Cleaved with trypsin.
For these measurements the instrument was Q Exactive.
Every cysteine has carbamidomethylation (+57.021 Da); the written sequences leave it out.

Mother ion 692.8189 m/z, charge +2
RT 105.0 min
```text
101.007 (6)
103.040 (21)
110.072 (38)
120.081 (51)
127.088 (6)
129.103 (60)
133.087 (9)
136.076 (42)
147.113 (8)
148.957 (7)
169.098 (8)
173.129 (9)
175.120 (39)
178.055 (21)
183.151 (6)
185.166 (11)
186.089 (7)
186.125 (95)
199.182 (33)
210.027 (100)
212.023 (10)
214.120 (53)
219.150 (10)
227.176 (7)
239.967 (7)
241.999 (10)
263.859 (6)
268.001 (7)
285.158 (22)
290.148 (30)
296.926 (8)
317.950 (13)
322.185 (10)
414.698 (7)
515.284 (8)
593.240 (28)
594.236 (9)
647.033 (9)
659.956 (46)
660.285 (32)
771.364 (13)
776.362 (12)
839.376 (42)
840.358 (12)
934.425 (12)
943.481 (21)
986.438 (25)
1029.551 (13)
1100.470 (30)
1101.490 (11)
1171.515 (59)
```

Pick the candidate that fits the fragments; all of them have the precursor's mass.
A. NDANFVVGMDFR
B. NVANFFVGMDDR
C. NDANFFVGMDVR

Answer: B, NVANFFVGMDDR. Matched fragment ions of the b and y series: 2 for A, 8 for B and 1 for C.

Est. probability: 99%
Fragment annotation: 120.081 F immonium | 175.120 y1 | 186.089 int(AN) | 186.125 a2 | 214.120 b2 | 285.158 b3 | 290.148 y2 | 593.240 y5 | 839.376 y7 | 986.438 y8 | 1171.515 y10